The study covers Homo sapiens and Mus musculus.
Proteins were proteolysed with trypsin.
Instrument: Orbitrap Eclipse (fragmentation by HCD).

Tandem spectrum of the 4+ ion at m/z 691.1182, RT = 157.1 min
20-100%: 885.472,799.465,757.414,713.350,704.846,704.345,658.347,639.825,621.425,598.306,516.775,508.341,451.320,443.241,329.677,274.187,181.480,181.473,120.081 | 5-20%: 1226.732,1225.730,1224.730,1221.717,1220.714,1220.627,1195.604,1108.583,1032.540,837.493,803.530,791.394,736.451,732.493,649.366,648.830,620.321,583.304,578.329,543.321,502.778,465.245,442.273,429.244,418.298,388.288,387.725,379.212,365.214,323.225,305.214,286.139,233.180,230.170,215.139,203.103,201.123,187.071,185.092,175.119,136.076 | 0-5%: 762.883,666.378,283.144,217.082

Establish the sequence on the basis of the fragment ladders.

For the precursor at m/z 691.1182 in charge state 4+, the neutral mass is 2760.444 Da.

Beginning at water plus a proton (19.018), read the y ions from the C-terminus:
y1 451.320: +432.302 = K(+304.21)
y2 508.341: +57.021 = G
y3 621.425: +113.084 = L/I
y4 736.451: +115.026 = D
y5 837.493: +101.042 = T
Remainder from the last y ion to MH+: 1923.96 = a stretch that the mass alone does not identify

b ions read from the N-terminal end; the starting point is a proton (1.007):
b1 442.273: +441.266 = H with the terminal +304.21
b2 543.321: +101.048 = T
b3 658.347: +115.026 = D
b4 757.414: +99.067 = V
b5 885.472: +128.058 = Q
b6 1032.540: +147.068 = F
b7 1195.604: +163.064 = Y

Across the two ladders, b 1195.604 to the complement of y 837.493: 729.36 = a stretch that the mass alone does not identify

Putting the steps together: [+304.2071]-HTDVQFY<729.36>TDLGK[+304.2071]. This is not a full sequence. Leu and Ile weigh the same, so both are written L.

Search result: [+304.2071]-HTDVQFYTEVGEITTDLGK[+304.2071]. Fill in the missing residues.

729.36 = TEVGEIT (calculated 729.354)
The peptide's calculated mass is 2760.447 Da.

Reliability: 99%
Ion assignments: 120.081 (immonium F); 136.076 (immonium Y); 185.092 (internal TT-H2O); 187.071 (internal GE); 203.103 (internal TT); 215.139 (internal IT); 217.082 (internal TD); 286.139 (internal EVG); 305.214 (tag ion); 329.677 (b3++); 379.212 (b4++); 442.273 (b1); 443.241 (b5++); 451.320 (y1); 508.341 (y2); 516.775 (b6++); 543.321 (b2); 598.306 (b7++); 621.425 (y3); 639.825 (b8-H2O++); 648.830 (b8++); 658.347 (b3); 704.345 (b9-H2O++); 704.846 (b9-H2O++ M+1); 713.350 (b9++); 736.451 (y4); 757.414 (b4); 762.883 (b10++); 791.394 (b11++); 837.493 (y5); 885.472 (b5); 1032.540 (b6); 1195.604 (b7)